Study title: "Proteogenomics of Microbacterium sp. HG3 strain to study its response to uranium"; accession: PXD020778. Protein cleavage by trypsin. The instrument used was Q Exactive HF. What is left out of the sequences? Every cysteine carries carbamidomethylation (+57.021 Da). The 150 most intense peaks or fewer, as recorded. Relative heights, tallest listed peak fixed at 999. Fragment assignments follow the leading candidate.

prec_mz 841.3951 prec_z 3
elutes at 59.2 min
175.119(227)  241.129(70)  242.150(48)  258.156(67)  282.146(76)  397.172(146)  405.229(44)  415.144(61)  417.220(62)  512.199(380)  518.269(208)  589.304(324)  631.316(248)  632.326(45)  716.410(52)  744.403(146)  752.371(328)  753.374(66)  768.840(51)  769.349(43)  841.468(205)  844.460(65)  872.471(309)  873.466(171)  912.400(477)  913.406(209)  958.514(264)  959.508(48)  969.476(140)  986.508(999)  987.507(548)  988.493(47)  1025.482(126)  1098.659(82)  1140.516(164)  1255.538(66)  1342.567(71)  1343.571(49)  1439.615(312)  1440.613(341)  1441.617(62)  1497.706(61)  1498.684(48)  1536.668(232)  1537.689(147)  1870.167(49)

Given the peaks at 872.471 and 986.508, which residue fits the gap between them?
A difference of 114.037 is observed; it matches asparagine (N), residue mass 114.043.

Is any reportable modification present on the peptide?
No.

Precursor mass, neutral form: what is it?
Evaluating 3 × (m/z − 1.00728) gives 2521.163 Da.

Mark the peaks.
986.508 = b8 | 987.507 = b8 isotope | 912.400 = y7 | 512.199 = internal PPSDD | 1440.613 = y12 isotope | 752.371 = y6 | 589.304 = y5 | 1439.615 = y12 | 872.471 = b7 | 958.514 = a8 | 631.316 = b5 | 1536.668 = y13 | 175.119 = y1 | 913.406 = y7 isotope | 518.269 = y4 | 1140.516 = y9 | 397.172 = internal PPSD | 744.403 = b6 | 969.476 = b8-NH3 | 1025.482 = y8 | 282.146 = internal PPS | 1342.567 = y11 | 241.129 = b2-NH3 | 258.156 = b2 | 1255.538 = y10 | 753.374 = y6 isotope | 1441.617 = y12 2nd isotope | 417.220 = y3 | 415.144 = internal PSDD | 1497.706 = b13 | 716.410 = a6 | 768.840 = y13 2+ | 1343.571 = y11 isotope | 242.150 = internal LQ | 405.229 = b3

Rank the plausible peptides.
1. TRFPELQNPPSDDICYATQNR (99%)

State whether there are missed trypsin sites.
1, namely after R2.

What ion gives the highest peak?
That peak, m/z 986.508, is b8: the first 8 residues (TRFPELQN), charge 1+.

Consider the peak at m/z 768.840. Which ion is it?
m/z 768.840 is labelled y13 2+, which refers to the last 13 residues (PPSDDICYATQNR), charge 2+.

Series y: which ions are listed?
y1, y3, y4, y5, y6, y7, y8, y9, y10, y11, y12 and y13.